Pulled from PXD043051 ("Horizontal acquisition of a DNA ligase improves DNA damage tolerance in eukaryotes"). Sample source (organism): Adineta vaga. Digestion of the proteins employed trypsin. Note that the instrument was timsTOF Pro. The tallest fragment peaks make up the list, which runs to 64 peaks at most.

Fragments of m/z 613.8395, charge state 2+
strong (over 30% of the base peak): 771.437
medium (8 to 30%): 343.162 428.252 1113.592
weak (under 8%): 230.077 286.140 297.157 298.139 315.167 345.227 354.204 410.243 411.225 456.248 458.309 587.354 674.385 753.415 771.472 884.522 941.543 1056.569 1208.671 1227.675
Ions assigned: {"345.227": "y3", "458.309": "y4", "587.354": "y5", "674.385": "y6", "771.437": "y7", "884.522": "y8", "941.543": "y9", "1056.569": "y10", "1113.592": "y11", "286.140": "b3", "343.162": "b4", "456.248": "b5", "315.167": "a4", "428.252": "a5", "230.077": "int. GDG"}
Proposed sequence: IGDGLPSELGIR (99%)
Modifications: none; Molecular formula: C53H91N15O18; Mass error: -1.8 ppm; Share of listed intensity explained: 89%; Cleavages seen: 9 of 11; Precursor neutral mass: 1225.664 Da; Order not shown by the fragments: G10-R12